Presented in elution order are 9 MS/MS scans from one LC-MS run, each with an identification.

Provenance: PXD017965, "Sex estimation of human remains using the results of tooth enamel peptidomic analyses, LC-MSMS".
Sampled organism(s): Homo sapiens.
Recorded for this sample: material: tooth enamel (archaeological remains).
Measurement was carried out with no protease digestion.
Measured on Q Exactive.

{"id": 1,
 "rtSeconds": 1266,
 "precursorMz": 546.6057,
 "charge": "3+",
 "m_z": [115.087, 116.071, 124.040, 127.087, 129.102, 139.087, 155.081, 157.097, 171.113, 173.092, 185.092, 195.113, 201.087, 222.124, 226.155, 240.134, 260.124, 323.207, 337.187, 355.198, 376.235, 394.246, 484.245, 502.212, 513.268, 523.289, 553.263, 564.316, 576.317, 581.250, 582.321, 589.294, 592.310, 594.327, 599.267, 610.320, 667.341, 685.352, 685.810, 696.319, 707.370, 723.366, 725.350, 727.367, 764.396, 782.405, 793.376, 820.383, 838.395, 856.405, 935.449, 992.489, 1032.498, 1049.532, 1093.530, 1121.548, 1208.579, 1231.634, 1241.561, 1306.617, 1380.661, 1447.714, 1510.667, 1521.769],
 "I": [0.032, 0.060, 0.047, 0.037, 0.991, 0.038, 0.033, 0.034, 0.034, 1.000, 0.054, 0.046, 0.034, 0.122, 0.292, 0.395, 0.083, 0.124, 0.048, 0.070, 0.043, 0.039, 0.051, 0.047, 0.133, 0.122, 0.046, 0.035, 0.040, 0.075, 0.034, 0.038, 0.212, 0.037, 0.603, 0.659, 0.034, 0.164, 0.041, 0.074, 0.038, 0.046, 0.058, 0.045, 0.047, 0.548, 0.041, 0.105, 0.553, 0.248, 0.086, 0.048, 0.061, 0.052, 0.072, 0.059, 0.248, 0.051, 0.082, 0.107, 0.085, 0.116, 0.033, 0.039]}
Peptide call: EKPKEEDPPKAESPG
Confidence: 90%
Could also be: none close
Mods: none
Peak identities: 155.081 y2-18 | 157.097 int SP-28 | 173.092 y2 | 185.092 int SP | 195.113 int PP | 201.087 int AE | 226.155 int KP | 240.134 b2-18 | 260.124 y3 | 323.207 int PPK | 337.187 b3-18 | 355.198 b3 | 394.246 int PPKA | 502.212 int KEED | 513.268 int PKAES | 523.289 int PPKAE | 594.327 b5-18 | 599.267 int PKEED | 610.320 int PPKAES | 667.341 y7-18 | 685.352 y7 | 696.319 int PKEEDP | 723.366 b6-18 | 764.396 y8-18 | 782.405 y8 | 838.395 b7-18 | 856.405 b7 | 935.449 b8-18 | 1032.498 b9-18 | 1231.634 b11-18 | 1380.661 y13 | 1447.714 b13-18

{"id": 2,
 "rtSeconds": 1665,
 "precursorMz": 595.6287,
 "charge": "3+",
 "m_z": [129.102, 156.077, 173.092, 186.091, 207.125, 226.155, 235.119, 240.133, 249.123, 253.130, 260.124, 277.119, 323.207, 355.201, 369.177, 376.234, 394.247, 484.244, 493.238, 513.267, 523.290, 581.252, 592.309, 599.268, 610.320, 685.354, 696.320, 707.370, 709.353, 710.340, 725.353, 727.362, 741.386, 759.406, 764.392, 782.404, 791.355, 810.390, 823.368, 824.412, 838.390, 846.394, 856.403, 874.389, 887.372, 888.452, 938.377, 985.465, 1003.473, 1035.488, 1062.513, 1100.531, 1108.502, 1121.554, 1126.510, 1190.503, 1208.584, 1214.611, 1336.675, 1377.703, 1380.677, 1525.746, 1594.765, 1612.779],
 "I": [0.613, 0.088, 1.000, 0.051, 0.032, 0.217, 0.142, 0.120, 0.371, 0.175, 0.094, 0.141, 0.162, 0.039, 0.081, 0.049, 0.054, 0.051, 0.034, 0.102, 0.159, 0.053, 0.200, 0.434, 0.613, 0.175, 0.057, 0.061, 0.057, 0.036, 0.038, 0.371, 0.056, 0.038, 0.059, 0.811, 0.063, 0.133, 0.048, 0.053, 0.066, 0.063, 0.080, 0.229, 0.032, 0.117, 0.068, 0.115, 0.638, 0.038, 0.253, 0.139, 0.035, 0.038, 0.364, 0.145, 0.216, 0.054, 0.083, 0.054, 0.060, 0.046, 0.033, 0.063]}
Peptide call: FEKPKEEDPPKAESPG
Confidence: 99%
Could also be: none close
Mods: none
Peak identities: 173.092 y2 | 226.155 int KP | 249.123 a2 | 260.124 y3 | 277.119 b2 | 323.207 int PPK | 394.247 int PPKA | 484.244 int PKEE | 493.238 b8-18(2+) | 513.267 int PKAES | 523.290 int PPKAE | 599.268 int PKEED | 610.320 int PPKAES | 685.354 y7 | 696.320 int PKEEDP | 741.386 b6-18 | 759.406 b6 | 764.392 y8-18 | 782.404 y8 | 810.390 y15-18(2+) | 888.452 b7 | 985.465 b8-18 | 1003.473 b8 | 1100.531 b9 | 1380.677 y13 | 1525.746 b13 | 1594.765 b14-18 | 1612.779 b14

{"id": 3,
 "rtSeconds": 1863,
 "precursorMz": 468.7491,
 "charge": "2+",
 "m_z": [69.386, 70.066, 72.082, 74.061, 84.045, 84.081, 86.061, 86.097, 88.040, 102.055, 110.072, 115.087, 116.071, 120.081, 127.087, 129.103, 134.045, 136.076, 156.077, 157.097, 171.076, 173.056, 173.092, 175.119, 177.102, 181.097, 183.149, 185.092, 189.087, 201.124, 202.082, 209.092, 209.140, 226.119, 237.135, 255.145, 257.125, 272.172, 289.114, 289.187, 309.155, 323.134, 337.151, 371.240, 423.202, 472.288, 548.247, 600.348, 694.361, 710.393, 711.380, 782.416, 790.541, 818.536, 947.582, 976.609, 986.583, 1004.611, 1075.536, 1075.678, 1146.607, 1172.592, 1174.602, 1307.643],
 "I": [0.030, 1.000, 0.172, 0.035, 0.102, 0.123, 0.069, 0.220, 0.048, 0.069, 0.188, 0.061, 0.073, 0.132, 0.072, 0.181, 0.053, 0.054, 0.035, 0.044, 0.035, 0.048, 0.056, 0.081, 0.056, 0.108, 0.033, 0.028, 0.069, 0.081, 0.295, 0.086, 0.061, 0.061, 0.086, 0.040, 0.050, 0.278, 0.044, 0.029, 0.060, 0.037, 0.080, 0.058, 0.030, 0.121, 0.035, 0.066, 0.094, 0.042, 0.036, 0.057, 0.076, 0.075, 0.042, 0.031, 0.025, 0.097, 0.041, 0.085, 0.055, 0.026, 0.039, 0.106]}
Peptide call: [-17.0265]-QPQQTVPR
Confidence: 99%
Could also be: none close
Mods: cyclisation to pyroglutamate on the N-terminus
Peak identities: 70.066 P immonium | 72.082 V immonium | 74.061 T immonium | 84.045 a1 | 175.119 y1 | 181.097 a2 | 201.124 int TV | 209.092 b2 | 226.119 int PQ | 255.145 y2-17 | 257.125 int QQ | 272.172 y2 | 309.155 a3 | 337.151 b3 | 371.240 y3 | 472.288 y4 | 548.247 b5-18 | 600.348 y5 | 710.393 y6-18 | 711.380 y6-17

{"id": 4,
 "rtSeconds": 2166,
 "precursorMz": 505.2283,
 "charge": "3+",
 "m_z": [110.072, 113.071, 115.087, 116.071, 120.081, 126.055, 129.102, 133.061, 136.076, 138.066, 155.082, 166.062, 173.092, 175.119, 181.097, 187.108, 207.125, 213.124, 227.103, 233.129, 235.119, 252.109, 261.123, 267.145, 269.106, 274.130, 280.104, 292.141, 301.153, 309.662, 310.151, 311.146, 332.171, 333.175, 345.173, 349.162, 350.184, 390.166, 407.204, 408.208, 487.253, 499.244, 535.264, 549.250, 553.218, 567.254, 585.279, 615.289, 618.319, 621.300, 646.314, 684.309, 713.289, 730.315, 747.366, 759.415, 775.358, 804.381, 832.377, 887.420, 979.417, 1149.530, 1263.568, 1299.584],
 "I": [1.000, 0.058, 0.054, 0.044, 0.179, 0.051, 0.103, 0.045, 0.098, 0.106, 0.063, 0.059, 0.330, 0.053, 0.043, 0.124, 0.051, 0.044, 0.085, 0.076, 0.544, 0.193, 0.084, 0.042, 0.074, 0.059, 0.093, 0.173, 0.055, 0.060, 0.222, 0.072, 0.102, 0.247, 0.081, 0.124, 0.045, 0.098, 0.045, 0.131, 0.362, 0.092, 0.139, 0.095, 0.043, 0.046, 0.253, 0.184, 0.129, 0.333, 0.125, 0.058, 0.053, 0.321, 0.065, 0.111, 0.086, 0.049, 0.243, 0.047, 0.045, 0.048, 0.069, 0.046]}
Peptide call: GMRPGFEGM[+15.9949]PHNPA
Confidence: 99%
Could also be: none close
Mods: oxidation on M9
Peak identities: 110.072 H immonium | 120.081 F immonium | 173.092 b3(2+) | 187.108 y2 | 301.153 y3 | 345.173 b3 | 349.162 int PHN | 499.244 b5 | 535.264 y5 | 618.319 a6 | 646.314 b6 | 747.366 a7 | 775.358 b7 | 804.381 a8 | 832.377 b8 | 979.417 b9 | 1149.530 b11-64 | 1263.568 b12-64

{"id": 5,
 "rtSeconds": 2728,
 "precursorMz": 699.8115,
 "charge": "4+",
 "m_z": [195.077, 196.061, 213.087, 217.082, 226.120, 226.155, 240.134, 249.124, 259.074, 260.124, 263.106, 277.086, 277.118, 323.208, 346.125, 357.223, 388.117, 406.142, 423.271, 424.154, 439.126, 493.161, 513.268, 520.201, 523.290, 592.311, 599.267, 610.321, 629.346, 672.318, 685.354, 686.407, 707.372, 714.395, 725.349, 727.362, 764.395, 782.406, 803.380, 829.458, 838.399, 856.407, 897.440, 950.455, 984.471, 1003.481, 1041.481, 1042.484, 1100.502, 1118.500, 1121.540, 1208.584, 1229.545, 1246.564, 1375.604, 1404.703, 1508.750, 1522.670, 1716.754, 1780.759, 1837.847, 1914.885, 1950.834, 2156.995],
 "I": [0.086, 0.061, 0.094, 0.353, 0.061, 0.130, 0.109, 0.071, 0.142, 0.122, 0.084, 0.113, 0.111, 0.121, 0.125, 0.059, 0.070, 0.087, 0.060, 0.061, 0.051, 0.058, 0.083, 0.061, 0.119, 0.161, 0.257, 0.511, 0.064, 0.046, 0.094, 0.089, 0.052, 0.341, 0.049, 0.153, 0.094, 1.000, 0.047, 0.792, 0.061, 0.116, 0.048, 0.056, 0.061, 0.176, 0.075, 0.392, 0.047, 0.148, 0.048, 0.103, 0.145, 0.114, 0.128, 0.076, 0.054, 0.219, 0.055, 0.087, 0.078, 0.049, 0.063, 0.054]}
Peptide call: SEEM[+15.9949]FEQDFEKPKEEDPPKAESPG
Confidence: 90%
Could also be: none close
Mods: oxidation on M4
Peak identities: 217.082 b2 | 260.124 y3 | 323.208 int PPK | 346.125 b3 | 406.142 int EM[+15.9949]F-18 | 424.154 int EM[+15.9949]F | 493.161 b4 | 513.268 int PKAES | 520.201 int FEQD | 523.290 int PPKAE | 599.267 int PKEED | 610.321 int PPKAES | 685.354 y7 | 764.395 y8-18 | 782.406 y8 | 897.440 y9 | 950.455 y17(2+) | 1508.750 y14 | 1950.834 b16-64 | 2156.995 y19

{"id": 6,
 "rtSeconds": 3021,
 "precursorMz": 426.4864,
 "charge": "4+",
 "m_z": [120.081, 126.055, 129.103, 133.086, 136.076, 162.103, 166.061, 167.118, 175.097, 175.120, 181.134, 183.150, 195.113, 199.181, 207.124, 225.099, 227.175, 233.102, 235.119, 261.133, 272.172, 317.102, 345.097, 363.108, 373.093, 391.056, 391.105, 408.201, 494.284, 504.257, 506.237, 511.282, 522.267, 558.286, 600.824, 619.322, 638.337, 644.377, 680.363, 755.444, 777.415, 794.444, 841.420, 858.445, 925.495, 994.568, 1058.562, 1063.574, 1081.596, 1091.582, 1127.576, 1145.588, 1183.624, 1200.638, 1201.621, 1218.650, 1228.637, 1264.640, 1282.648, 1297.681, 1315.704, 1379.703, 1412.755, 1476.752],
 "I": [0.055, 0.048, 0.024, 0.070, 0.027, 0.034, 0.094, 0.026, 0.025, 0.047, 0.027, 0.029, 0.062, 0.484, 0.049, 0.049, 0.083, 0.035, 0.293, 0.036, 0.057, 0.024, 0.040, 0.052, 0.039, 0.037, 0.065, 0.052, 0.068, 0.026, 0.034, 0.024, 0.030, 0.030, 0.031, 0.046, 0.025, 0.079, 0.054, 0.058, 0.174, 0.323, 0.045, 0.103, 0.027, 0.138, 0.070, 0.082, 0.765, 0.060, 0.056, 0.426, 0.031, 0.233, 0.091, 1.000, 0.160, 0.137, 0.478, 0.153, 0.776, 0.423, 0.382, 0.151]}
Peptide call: LLPPHSSLPWM[+15.9949]RPR
Confidence: 98%
Could also be: none close
Mods: oxidation on M11
Peak identities: 175.120 y1 | 199.181 a2 | 227.175 b2 | 272.172 y2 | 506.237 int PPHSS | 522.267 int PHSSL | 558.286 y4-17 | 619.322 int PPHSSL | 638.337 b11(2+) | 794.444 y6-64 | 841.420 y6-17 | 858.445 y6 | 1058.562 y8 | 1081.596 y9-64 | 1127.576 y9-18 | 1145.588 y9 | 1218.650 y10-64 | 1264.640 y10-18 | 1282.648 y10 | 1315.704 y11-64 | 1379.703 y11 | 1412.755 y12-64 | 1476.752 y12

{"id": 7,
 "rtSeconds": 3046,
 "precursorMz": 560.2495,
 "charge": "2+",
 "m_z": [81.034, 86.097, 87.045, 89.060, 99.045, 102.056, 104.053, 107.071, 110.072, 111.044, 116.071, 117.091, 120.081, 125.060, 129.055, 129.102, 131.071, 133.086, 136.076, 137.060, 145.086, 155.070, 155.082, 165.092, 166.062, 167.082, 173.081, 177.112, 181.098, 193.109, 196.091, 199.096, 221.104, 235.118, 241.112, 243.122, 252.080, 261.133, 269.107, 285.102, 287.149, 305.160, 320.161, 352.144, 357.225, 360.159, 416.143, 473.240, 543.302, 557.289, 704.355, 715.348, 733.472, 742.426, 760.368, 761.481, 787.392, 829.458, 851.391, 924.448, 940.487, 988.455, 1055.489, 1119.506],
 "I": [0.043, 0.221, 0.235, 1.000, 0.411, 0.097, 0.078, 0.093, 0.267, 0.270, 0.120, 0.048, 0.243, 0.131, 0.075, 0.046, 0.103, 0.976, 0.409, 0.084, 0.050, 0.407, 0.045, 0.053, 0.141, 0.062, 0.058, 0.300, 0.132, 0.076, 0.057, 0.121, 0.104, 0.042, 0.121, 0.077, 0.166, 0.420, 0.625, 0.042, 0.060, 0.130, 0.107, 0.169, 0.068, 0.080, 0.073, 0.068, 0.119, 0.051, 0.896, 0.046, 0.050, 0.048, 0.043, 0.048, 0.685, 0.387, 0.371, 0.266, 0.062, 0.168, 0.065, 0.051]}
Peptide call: MHM[+15.9949]PRMPGF
Confidence: 98%
Could also be: none close
Mods: oxidation on M3
Peak identities: 104.053 M immonium | 110.072 H immonium | 120.081 F immonium | 241.112 a2 | 269.107 b2 | 320.161 y3 | 352.144 b3-64 | 416.143 b3 | 704.355 y6 | 787.392 y7-64 | 851.391 y7 | 924.448 y8-64 | 988.455 y8

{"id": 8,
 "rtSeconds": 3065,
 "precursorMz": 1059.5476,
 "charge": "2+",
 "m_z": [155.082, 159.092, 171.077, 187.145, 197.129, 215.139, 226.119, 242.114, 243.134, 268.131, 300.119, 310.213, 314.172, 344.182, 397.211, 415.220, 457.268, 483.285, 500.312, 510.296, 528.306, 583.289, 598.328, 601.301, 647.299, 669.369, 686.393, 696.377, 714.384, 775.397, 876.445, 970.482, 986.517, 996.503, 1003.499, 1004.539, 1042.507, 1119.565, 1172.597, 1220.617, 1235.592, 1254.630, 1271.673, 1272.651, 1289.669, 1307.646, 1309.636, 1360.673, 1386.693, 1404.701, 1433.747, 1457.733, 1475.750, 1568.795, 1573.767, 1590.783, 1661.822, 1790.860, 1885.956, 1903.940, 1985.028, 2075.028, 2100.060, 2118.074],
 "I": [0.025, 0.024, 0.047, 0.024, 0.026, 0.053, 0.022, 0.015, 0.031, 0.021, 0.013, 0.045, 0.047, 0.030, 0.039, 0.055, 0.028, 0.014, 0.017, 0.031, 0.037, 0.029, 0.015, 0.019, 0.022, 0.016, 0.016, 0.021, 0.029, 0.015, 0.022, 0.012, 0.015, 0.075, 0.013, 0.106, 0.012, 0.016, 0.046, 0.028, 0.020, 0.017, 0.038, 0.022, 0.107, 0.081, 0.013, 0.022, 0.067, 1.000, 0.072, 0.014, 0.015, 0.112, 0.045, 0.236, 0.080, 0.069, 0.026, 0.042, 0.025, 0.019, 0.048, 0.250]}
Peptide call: LTLEAWPSTDKTKREEVD
Confidence: 90%
Could also be: none close
Mods: none
Peak identities: 159.092 W immonium | 187.145 a2 | 197.129 b2-18 | 215.139 b2 | 243.134 int LE | 310.213 b3-18 | 314.172 int LEA | 344.182 int TLE | 415.220 int TLEA | 457.268 b4 | 500.312 a5 | 510.296 b5-18 | 528.306 b5 | 647.299 y5 | 686.393 a6 | 696.377 b6-18 | 714.384 b6 | 775.397 y6 | 876.445 y7 | 1004.539 y8 | 1119.565 y9 | 1220.617 y10 | 1307.646 y11 | 1386.693 y12-18 | 1404.701 y12 | 1573.767 y13-17 | 1590.783 y13 | 1661.822 y14 | 1790.860 y15 | 1885.956 b16 | 1903.940 y16 | 1985.028 b17 | 2118.074 precursor

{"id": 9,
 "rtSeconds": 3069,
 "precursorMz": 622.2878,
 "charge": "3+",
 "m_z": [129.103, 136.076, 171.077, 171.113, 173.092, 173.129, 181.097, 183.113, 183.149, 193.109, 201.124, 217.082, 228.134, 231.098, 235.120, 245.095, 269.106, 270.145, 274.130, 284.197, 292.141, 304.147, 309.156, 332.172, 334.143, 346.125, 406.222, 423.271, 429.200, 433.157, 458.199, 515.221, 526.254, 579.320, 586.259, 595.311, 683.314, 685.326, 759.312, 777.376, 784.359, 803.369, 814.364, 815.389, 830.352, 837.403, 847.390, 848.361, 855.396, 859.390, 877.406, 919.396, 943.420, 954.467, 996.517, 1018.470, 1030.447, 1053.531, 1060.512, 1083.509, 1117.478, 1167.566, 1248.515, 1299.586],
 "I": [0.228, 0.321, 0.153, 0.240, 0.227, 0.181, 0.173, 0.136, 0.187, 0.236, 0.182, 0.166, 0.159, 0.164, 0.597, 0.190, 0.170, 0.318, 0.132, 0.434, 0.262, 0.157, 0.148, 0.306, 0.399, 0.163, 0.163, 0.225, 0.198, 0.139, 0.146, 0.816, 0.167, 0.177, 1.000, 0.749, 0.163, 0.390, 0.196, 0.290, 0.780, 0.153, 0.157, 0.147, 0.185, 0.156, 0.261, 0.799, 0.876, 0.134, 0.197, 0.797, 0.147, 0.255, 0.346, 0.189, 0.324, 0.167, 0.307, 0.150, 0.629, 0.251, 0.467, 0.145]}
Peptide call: LGIMSSEEVAGGREDPM[+15.9949]A
Confidence: 90%
Could also be: none close
Mods: oxidation on M17
Peak identities: 171.113 b2 | 173.092 y2-64 | 270.145 y3-64 | 284.197 b3 | 334.143 y3 | 784.359 y8-64 | 830.352 y8-18 | 847.390 b8 | 848.361 y8 | 855.396 y9-64 | 919.396 y9 | 954.467 y10-64 | 1018.470 y10 | 1083.509 y11-64 | 1299.586 y13-64